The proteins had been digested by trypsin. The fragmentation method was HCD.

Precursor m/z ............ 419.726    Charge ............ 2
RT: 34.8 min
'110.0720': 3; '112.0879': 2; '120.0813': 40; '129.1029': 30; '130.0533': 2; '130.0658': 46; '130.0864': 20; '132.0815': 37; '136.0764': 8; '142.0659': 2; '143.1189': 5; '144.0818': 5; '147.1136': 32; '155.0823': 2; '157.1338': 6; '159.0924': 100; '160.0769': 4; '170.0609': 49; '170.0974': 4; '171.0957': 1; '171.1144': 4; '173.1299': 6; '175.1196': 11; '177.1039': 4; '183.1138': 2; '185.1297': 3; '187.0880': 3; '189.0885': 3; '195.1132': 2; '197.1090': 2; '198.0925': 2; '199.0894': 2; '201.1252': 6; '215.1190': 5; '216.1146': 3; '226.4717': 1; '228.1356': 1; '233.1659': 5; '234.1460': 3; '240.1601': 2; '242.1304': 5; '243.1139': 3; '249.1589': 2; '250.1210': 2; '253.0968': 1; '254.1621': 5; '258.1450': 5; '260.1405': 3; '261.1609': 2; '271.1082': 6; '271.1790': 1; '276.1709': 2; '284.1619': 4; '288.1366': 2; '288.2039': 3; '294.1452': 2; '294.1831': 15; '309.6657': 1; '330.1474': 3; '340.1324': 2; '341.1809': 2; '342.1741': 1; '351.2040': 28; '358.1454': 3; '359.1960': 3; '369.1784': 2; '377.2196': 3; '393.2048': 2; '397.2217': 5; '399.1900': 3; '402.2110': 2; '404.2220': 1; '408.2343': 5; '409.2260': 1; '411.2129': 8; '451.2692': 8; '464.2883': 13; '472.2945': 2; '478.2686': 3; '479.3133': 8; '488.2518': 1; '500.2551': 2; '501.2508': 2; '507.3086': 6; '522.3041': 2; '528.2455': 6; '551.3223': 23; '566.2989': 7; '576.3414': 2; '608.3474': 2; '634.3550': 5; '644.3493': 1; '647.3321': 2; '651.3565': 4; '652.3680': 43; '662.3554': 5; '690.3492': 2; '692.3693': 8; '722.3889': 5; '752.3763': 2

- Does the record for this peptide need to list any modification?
  No modifications to list.

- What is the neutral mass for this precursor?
  It comes to 837.437 Da, via (m/z − 1.00728) × 2.

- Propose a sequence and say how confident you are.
  1. WTSLGFK (high, 99%)

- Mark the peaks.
  y1: 147.1136
y2: 294.1831
y3: 351.2040
y4: 464.2883
y5: 551.3223
y6: 652.3680
b2: 288.1366
b4: 488.2518
y1-H2O: 129.1029
y1-NH3: 130.0864
y2-H2O: 276.1709
y6-H2O: 634.3550
a2: 260.1405
prec-NH3++: 411.2129
internal LG-CO: 143.1189
internal LG: 171.1144
internal SL-CO: 173.1299
internal SL-H2O: 183.1138
internal TS: 189.0885
internal SL: 201.1252
internal SLG: 258.1450
internal TSLG: 359.1960
imm(F): 120.0813
imm(W): 159.0924

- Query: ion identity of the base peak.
  For m/z 159.0924, the assignment is imm(W): the immonium ion of tryptophan.

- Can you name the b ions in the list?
  b2 and b4.

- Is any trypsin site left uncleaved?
  No.